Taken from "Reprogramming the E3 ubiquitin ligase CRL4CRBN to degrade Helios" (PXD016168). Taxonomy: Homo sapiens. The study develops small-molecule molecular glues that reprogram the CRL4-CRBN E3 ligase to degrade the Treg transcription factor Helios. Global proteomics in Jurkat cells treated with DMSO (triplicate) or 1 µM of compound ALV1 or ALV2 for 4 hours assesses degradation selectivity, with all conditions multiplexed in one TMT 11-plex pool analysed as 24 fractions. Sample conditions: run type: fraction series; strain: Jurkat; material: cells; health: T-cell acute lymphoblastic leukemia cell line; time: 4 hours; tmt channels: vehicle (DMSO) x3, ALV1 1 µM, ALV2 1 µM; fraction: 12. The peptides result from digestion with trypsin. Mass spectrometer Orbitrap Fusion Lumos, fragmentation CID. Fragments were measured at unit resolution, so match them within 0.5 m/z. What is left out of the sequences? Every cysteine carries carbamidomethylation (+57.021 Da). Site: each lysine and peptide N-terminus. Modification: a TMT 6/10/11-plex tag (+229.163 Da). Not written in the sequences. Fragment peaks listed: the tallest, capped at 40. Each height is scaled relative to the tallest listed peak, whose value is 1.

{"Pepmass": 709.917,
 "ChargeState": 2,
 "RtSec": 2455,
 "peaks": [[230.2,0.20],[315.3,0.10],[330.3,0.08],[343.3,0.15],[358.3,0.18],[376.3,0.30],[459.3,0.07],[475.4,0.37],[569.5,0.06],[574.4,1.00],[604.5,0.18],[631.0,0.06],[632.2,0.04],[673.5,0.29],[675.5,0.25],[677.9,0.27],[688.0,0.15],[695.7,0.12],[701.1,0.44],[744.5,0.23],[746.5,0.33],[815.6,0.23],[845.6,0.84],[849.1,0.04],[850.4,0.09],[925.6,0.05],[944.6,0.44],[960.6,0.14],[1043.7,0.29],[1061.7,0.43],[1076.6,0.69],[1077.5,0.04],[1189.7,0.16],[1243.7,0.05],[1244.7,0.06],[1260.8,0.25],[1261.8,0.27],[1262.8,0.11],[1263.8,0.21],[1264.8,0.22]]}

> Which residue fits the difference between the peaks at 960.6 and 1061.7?
The gap comes to 101.1. The residue that fits is threonine (T), residue mass 101.0.

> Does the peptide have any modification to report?
Nope.

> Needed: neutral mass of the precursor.
1417.819 Da. Working: subtract the proton mass 1.00728 from the m/z, then multiply by 2.

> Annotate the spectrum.
376.3 y1 +K
475.4 y2 +V
604.5 y3 +E
675.5 y4 +A
746.5 y5 +A
845.6 y6 +V
960.6 y7 +D
1061.7 y8 +T
358.3 b1 +Q
459.3 b2 +T
574.4 b3 +D
673.5 b4 +V
744.5 b5 +A
815.6 b6 +A
944.6 b7 +E
1043.7 b8 +V
330.3 a1
701.1 precursor-H2O++

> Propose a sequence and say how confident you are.
QTDVAAEVK, 99%

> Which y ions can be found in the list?
y1, y2, y3, y4, y5, y6, y7 and y8.

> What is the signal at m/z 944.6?
For m/z 944.6, the assignment is b7: the first 7 residues (QTDVAAE), charge 1+.

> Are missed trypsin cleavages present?
No site was missed.